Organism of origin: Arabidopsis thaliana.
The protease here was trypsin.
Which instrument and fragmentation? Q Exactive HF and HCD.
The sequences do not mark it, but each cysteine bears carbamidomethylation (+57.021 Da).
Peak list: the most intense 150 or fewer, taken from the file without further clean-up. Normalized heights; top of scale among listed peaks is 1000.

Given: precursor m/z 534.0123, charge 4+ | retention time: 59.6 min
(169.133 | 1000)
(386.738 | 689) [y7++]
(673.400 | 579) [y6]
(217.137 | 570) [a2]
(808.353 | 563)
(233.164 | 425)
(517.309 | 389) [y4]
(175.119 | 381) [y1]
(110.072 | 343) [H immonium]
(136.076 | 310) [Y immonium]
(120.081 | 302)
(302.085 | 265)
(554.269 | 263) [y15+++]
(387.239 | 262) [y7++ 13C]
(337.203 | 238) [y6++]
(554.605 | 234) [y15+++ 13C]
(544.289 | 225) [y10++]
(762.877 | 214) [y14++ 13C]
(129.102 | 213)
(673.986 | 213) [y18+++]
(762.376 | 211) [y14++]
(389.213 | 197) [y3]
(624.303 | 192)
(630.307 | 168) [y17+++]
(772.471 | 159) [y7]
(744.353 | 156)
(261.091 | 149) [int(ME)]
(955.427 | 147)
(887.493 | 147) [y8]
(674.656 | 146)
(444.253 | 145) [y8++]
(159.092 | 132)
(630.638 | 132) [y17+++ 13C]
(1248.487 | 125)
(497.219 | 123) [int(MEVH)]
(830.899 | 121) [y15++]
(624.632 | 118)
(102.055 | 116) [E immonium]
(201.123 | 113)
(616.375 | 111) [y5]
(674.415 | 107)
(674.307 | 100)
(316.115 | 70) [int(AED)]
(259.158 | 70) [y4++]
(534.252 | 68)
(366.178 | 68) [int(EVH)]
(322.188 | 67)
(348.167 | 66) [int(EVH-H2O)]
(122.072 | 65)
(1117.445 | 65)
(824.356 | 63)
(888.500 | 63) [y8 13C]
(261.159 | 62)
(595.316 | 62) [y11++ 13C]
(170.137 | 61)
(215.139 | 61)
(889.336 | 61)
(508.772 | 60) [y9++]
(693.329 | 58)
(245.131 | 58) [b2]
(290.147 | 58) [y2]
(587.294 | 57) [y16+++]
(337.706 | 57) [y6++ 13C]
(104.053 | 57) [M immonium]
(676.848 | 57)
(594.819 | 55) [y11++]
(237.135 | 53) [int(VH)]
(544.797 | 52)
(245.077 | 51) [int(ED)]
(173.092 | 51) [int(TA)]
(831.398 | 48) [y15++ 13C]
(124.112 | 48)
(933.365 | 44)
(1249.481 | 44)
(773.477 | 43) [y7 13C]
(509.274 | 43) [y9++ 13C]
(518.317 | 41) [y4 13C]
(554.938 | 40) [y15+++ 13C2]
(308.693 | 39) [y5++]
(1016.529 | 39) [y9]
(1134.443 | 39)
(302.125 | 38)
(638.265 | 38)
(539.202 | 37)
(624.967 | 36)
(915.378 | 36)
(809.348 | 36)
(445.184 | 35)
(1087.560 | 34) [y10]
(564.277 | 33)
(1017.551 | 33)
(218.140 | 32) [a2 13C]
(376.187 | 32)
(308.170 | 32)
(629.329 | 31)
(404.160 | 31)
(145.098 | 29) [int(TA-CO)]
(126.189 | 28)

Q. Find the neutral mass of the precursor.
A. 2132.020 Da; that is (m/z − 1.00728) times 4.

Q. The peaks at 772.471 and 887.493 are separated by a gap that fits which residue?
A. It works out to 115.022, which fits aspartate (D) (residue mass 115.027).

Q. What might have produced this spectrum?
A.
1. LMEVHGDYTAEDVGVKVDR 99%

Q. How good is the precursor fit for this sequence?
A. We calculate m/z 534.0125, so the error is -0.3 ppm.

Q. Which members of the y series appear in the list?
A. y1, y2, y3, y4, y5, y6, y7, y8, y9, y10, y11, y14, y15, y16, y17 and y18.